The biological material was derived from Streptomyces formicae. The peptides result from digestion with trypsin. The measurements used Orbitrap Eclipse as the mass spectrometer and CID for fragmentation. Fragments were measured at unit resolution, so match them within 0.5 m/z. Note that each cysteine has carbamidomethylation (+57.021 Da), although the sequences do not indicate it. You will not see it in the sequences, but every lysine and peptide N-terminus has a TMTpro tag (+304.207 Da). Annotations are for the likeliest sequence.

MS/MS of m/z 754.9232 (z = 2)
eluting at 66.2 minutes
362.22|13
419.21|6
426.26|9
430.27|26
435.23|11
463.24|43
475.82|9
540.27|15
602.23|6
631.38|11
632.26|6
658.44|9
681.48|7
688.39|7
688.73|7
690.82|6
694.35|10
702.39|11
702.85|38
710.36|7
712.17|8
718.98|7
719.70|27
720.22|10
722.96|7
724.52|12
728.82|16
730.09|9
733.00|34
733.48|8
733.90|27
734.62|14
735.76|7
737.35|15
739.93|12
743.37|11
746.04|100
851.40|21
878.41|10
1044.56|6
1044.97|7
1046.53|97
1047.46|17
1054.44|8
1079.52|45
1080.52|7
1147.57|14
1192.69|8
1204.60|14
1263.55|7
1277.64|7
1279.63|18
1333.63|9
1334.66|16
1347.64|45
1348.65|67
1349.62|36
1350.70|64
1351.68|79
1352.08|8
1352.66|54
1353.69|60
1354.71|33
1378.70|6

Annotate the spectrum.
746.04: precursor-H2O++, 1046.53: y10, 1079.52: b8, 463.24: b2, 430.27: y4, 851.40: b6, 1047.46: y10 iso1, 1334.66: b11, 1147.57: y11, 362.22: b1, 631.38: b4, 435.23: a2, 878.41: y8, 658.44: y6, 1192.69: b9, 1263.55: b10, 1080.52: b8 iso1, 688.39: b5

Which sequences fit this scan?
1. GTPAGYVELAAR (confident)

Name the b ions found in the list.
b1, b2, b4, b5, b6, b8, b9, b10 and b11.